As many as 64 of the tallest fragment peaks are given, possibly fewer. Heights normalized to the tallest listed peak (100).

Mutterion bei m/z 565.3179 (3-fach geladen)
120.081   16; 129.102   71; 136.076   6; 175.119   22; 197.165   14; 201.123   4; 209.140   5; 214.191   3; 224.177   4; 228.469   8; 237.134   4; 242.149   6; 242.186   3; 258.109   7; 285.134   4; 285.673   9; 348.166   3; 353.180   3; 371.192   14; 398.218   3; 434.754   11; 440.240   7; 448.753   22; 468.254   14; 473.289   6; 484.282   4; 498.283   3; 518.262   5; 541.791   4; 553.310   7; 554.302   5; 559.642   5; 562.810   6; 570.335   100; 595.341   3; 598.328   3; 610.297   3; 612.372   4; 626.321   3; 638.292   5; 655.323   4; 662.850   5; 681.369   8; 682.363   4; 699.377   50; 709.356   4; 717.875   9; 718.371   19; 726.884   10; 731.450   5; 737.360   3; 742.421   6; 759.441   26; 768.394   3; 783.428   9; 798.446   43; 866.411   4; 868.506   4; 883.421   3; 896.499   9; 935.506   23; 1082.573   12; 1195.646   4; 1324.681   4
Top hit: KIQELFHVEPGLQR [0.99]
Elemental formula: C77H124N22O21 | Monoisotopic mass: 1692.9311 Da | Precursor mass error: +0.4 ppm | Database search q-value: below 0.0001 | Protein: E3 ubiquitin-protein ligase UHRF1 (UHRF1, Q96T88) | Location: 31-44 | Measured neutral mass: 1692.932 Da
Marked peaks: 570.335 = y5 | 699.377 = y6 | 798.446 = y7 | 759.441 = b6 | 935.506 = y8 | 448.753 = b7++ | 175.119 = y1 | 718.371 = y12-NH3++ | 120.081 = imm F | 371.192 = IQE internal | 468.254 = y8++ | 1082.573 = y9 | 726.884 = y12++ | 896.499 = b7 | 717.875 = y12-H2O++ | 783.428 = y13++ | 285.673 = y5++ | 681.369 = y6-H2O | 553.310 = y5-NH3 | 440.240 = b7-NH3++ | 258.109 = QE internal | 742.421 = b6-NH3 | 242.149 = IQ internal | 473.289 = y4 | 562.810 = b9++ | 209.140 = HV-CO internal | 662.850 = y11++ | 559.642 = precursor-NH3+++ | 518.262 = QELF internal | 731.450 = a6 | 237.134 = HV internal | 541.791 = y9++ | 285.134 = FH internal | 868.506 = a7 | 612.372 = b5 | 224.177 = b2-H2O | 1195.646 = y10 | 242.186 = b2 | 214.191 = a2 | 398.218 = LFH internal | 598.328 = y10++ | 595.341 = b5-NH3 | 498.283 = b8++ | 353.180 = IQE-H2O internal

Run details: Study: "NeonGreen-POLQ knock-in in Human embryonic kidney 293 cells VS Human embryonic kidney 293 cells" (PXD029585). Organism: Homo sapiens. The sample: strain: HEK-293T; material: nuclear extract; extract: mNeonGreen-Trap immunoprecipitation. The digestion used trypsin. The mass spectrometer used was Orbitrap Exploris 480, with HCD as the fragmentation method.